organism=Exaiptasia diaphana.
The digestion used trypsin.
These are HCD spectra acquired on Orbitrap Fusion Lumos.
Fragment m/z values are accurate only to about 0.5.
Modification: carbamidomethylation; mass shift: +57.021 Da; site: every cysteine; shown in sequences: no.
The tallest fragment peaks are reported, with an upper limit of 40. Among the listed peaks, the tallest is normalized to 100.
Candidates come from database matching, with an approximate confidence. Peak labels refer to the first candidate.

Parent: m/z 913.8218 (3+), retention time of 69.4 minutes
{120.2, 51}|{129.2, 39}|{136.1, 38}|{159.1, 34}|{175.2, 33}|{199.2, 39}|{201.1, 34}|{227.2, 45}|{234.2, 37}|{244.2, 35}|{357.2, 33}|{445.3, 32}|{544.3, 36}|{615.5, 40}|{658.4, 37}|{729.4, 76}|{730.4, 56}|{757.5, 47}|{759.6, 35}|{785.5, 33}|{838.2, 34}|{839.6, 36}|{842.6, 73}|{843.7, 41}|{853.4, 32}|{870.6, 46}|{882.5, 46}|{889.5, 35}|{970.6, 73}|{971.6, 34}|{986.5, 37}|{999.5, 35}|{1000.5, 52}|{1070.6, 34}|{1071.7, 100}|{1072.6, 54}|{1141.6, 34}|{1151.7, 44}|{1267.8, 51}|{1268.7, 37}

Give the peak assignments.
175.2 = y1; 445.3 = y4; 544.3 = y5; 615.5 = y6; 729.4 = y7; 842.6 = y8; 970.6 = y9; 1071.7 = y10; 1267.8 = y12; 244.2 = b2; 357.2 = b3; 658.4 = b6; 757.5 = b7; 870.6 = b8; 999.5 = b9; 1070.6 = b10; 1141.6 = b11; 785.5 = b15 2+; 843.7 = y8 iso1; 971.6 = y9 iso1; 1072.6 = y10 iso1; 1268.7 = y12 iso1

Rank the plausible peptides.
1. KDLSTIVLEAASEDPVTQLNAVQAAR (prob. 0.99)